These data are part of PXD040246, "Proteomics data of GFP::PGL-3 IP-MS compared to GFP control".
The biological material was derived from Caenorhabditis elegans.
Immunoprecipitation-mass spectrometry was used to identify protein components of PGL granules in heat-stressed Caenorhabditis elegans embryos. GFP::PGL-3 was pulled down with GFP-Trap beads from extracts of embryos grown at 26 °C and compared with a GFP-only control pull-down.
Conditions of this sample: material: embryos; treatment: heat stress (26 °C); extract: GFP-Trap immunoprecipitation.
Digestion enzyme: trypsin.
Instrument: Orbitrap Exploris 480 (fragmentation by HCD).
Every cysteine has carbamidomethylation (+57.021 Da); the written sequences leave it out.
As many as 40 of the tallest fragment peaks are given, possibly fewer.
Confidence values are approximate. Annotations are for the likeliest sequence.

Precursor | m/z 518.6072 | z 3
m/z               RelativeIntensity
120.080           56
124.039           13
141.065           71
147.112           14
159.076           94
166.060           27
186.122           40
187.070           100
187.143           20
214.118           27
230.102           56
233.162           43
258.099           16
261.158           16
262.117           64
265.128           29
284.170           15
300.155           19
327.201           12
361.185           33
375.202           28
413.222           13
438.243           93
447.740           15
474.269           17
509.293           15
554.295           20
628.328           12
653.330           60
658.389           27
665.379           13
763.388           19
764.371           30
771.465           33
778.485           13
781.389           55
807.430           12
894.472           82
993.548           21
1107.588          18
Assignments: y1 +K at 147.112 | y2 +H at 284.170 | y4 +PG at 438.243 | y6 +SQ at 653.330 | y7 +Q at 781.389 | y8 +L at 894.472 | y8^2 at 447.740 | y9 +V at 993.548 | y10 +N at 1107.588 | y10^2 at 554.295 | b2 +GE at 187.070 | b3 +L at 300.155 | y7-NH3 at 764.371 | a2 at 159.076 | internal NV-CO at 186.122 | internal NV at 214.118 | internal LF-CO at 233.162 | internal LF at 261.158 | internal FN at 262.117 | internal NVL at 327.201 | internal FNV at 361.185 | internal LFN at 375.202 | internal LFNV at 474.269 | Imm-F at 120.080
What it could be:
1. GELFNVLQSQPGHK - 99%
Mass error: -0.0 ppm; Cleavages seen: 10 of 13; Protein: Aurora kinase (air-1, G5EDL3); Protein positions: 127-140; Precursor neutral mass: 1552.800 Da; Order taken from the database: G1-E2, S9-Q10, P11-G12